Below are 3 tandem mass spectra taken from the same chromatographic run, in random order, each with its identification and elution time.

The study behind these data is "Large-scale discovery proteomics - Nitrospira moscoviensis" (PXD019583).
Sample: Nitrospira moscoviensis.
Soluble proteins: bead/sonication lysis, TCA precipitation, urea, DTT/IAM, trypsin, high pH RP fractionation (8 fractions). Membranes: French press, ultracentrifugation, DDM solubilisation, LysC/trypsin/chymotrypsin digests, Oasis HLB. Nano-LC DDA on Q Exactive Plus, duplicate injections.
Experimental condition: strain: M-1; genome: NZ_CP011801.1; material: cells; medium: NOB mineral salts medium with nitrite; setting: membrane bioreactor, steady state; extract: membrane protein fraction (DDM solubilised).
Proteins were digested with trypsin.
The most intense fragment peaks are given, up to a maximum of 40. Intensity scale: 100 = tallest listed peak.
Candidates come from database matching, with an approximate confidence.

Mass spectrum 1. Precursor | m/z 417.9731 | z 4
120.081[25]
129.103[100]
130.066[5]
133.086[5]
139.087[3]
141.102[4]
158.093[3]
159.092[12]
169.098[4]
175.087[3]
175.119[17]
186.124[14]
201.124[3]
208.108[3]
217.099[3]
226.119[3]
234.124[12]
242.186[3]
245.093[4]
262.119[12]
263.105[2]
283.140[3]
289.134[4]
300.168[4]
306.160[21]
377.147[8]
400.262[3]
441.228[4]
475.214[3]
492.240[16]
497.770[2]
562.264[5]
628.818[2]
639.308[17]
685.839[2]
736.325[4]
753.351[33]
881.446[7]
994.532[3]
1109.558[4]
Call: IGKNFDLKNFWMR
Est. probability: 99%
Next best: none
Peak identities:
120.081 → immonium F
141.102 → b3-H2O++
158.093 → y1-NH3
159.092 → immonium W
175.119 → y1
186.124 → int GK
234.124 → int NF-CO
242.186 → int LK
262.119 → int NF
263.105 → int FD
289.134 → y2-NH3
300.168 → int GKN
306.160 → y2
377.147 → int NFD
441.228 → y6++
475.214 → y3-NH3
492.240 → y3
497.770 → y7++
628.818 → y9++
639.308 → y4
685.839 → y10++
736.325 → y5-NH3
753.351 → y5
881.446 → y6
994.532 → y7
1109.558 → y8
Recorded at 27.7 min

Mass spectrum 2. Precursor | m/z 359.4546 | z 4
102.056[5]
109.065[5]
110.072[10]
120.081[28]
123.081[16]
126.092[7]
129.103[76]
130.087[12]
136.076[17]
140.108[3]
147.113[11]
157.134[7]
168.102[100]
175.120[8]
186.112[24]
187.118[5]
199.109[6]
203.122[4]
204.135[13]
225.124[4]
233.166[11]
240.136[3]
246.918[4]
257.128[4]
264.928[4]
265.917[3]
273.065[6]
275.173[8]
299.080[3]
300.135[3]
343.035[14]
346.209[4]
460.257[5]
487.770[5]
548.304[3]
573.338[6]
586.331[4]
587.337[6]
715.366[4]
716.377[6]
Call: LKEYEAKLNAAGK
Est. probability: 99%
Next best: none
Peak identities:
102.056 → immonium E
129.103 → y1-H2O
130.087 → y1-NH3
136.076 → immonium Y
147.113 → y1
204.135 → y2
275.173 → y3
346.209 → y4
460.257 → y5
573.338 → y6
Recorded at 10.9 min

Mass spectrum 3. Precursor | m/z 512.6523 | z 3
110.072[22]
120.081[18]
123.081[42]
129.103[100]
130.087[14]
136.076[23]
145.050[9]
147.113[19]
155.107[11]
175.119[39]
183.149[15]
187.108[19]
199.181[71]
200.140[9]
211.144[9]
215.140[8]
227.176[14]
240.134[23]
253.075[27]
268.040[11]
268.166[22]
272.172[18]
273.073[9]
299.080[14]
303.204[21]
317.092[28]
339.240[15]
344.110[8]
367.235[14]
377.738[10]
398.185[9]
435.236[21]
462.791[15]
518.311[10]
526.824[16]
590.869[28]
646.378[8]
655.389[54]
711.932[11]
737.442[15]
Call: LIEKQGIPVRLNR
Est. probability: 99%
Next best: none
Peak identities:
175.119 → y1
199.181 → a2
227.176 → b2
268.166 → int GIP
367.235 → int GIPV
377.738 → y6++
462.791 → y8++
518.311 → y9-NH3++
526.824 → y9++
590.869 → y10++
655.389 → y11++
711.932 → y12++
737.442 → y6-NH3
Recorded at 15.6 min